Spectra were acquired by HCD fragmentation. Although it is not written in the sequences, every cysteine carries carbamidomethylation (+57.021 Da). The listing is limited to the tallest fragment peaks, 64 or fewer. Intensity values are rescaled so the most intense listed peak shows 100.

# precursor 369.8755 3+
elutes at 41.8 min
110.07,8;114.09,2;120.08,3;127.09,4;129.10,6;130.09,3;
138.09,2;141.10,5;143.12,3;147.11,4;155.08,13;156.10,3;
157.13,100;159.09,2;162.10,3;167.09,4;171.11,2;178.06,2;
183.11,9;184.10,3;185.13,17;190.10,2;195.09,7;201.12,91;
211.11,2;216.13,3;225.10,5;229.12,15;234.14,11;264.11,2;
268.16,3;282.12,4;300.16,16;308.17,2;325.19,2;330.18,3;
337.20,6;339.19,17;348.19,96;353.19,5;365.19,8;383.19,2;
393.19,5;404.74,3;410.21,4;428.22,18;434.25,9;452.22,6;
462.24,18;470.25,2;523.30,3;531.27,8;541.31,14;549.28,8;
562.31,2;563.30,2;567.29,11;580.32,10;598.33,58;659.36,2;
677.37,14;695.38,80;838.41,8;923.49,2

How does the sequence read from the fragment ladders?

For the precursor at m/z 369.8755 in charge state 3+, the neutral mass is 1106.605 Da.

y ladder as read from the C-terminus, with water plus a proton (19.018) as the base:
y1 147.11: +128.09 = K
y2 234.14: +87.03 = S
y4 428.22: +194.08 = tentatively G + H, order unknown
y5 541.31: +113.09 = L/I
y6 598.33: +57.02 = G
y7 695.38: +97.05 = P
y9 923.49: +228.11 = tentatively D + L/I, or E + V, or M + P, order unknown
From the end of the y ladder to the whole peptide (MH+): 184.12 = tentatively A + L/I, order unknown

The b ions, taken from the N-terminus, build up from a proton (1.007):
b2 185.13: +184.12 = tentatively A + L/I, order unknown
b3 300.16: +115.03 = D

The complement of y 695.38 lies 113.08 from b 300.16: L/I

These steps get as far as (184.12 Da)DLPGL(194.08 Da)SK, leaving the gaps open. Read L as L or I.

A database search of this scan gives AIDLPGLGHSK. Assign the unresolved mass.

184.12: AI, 184.121 by calculation
194.08: GH, 194.080 by calculation
Total: 1106.608 Da calculated, 1106.605 Da from the precursor.

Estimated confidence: 99%
Peaks accounted for: 147.11: y1; 234.14: y2; 428.22: y4; 541.31: y5; 598.33: y6; 695.38: y7; 348.19: y7^2; 404.74: y8^2; 923.49: y9; 462.24: y9^2; 185.13: b2; 300.16: b3; 129.10: y1-H2O; 130.09: y1-NH3; 216.13: y2-H2O; 353.19: y3-H2O; 410.21: y4-H2O; 523.30: y5-H2O; 580.32: y6-H2O; 677.37: y7-H2O; 339.19: y7-H2O^2; 157.13: a2; 127.09: int(PG-CO); 143.12: int(GL-CO); 155.08: int(PG); 167.09: int(GH-CO); 171.11: int(GL); 195.09: int(GH); 201.12: int(ID-CO); 225.10: int(HS); 229.12: int(ID); 264.11: int(GHS-H2O); 268.16: int(LPG); 282.12: int(GHS); 308.17: int(LGH); 325.19: int(PGLG); 365.19: int(GLGH); 383.19: int(DLPG); 549.28: int(PGLGHS); 110.07: H immonium